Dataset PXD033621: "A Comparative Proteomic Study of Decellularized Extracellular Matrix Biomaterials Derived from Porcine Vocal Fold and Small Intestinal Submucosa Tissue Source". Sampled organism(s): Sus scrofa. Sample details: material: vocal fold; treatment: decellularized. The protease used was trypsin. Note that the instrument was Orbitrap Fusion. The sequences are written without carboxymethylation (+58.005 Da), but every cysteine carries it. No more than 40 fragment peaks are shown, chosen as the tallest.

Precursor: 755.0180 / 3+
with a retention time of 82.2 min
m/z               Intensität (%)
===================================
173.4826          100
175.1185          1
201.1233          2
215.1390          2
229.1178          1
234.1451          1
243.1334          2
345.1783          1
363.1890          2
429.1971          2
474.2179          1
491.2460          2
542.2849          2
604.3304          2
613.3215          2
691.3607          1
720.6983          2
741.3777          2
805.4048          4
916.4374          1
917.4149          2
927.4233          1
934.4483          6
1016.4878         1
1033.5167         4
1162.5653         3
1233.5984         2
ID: LEADIAQCQAEVENSIQESK
Assignment confidence: very strong
Lower-ranked matches: -
Backbone bonds with an ion: 15 of 19 | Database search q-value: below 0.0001 | Measured neutral mass: 2262.032 Da
Explained peaks: 215.14 a2, 234.15 y2, 243.13 b2, 345.18 y3-H2O, 363.19 y3, 429.20 b4, 474.22 y4-NH3, 491.25 y4, 542.28 b5, 604.33 y5, 613.32 b6, 691.36 y6, 741.38 b7, 805.40 y7, 916.44 y8-H2O, 917.41 y8-NH3, 934.45 y8, 1016.49 y9-NH3, 1033.52 y9, 1162.57 y10, 1233.60 y11